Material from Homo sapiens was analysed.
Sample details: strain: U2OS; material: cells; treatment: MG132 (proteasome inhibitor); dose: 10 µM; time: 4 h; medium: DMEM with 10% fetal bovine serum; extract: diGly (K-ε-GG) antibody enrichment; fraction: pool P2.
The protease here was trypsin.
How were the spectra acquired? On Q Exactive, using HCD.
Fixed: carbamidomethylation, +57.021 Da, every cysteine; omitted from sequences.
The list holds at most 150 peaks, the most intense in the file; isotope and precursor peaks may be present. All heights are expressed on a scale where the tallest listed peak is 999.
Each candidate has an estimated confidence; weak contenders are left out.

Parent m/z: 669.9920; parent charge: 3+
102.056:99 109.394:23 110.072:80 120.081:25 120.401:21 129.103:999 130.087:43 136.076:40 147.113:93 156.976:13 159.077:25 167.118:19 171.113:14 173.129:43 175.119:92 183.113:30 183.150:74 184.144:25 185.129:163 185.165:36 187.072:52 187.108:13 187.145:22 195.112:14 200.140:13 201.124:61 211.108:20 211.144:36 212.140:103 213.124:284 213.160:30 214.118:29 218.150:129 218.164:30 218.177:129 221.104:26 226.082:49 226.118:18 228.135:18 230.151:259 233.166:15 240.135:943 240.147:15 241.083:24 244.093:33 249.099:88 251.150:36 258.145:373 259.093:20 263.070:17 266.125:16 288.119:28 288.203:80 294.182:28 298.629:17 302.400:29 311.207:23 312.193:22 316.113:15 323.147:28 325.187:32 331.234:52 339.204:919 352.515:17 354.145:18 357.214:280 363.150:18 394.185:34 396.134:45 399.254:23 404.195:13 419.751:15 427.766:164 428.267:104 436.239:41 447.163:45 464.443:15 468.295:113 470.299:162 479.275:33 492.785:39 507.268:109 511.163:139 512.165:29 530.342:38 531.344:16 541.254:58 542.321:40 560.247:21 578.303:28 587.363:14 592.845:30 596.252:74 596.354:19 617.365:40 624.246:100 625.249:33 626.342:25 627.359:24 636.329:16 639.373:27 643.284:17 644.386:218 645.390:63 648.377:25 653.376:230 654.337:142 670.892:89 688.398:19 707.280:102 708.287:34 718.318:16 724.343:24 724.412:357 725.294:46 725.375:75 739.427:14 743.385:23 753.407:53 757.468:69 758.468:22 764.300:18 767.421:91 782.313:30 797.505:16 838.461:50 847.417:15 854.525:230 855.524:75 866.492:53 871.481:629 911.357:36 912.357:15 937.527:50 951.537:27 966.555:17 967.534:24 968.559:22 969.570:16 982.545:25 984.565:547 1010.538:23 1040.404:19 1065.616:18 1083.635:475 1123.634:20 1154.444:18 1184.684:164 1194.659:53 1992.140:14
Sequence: (pyro)-QHM(ox)DITGEENPLNK(gg)LR (0.90)
Modified residues: cyclisation to pyroglutamate on the N-terminus, oxidation on M3 and a diglycine remnant of ubiquitin on K14; Chemical formula: C83H134N26O30S; Error: +3.1 ppm; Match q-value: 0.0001; Protein: Aminopeptidase B (RNPEP, Q9H4A4); Order not shown by the fragments: Q1-H2
Ions assigned: y6 at 854.53; y4 at 644.39; y6²⁺ at 427.77; b4 at 511.16; y6²⁺ M+1 at 428.27; b6-H2O at 707.28; b5 at 624.25; Imm-E at 102.06; y1 at 175.12; b2 at 249.10; Imm-H at 110.07; y2 at 288.20; y6 M+1 at 855.52; a5 at 596.25; y5 at 757.47; y4 M+1 at 645.39; b6 at 725.29; b4-CH4SO at 447.16; b3 at 396.13; y3 at 530.34; b8 at 911.36; b6-H2O M+1 at 708.29; b5 M+1 at 625.25; b7 at 782.31; b4 M+1 at 512.17; y7-NH3 at 951.54; a2 at 221.10; y4-NH3 at 627.36; y7 at 968.56; y5 M+1 at 758.47; b5-CH4SO at 560.25; b9 at 1040.40; b10 at 1154.44; b6²⁺ at 363.15; b7-H2O at 764.30; b6-H2O²⁺ at 354.15; b7-CH4SO at 718.32; y7 M+1 at 969.57; y3 M+1 at 531.34; b8 M+1 at 912.36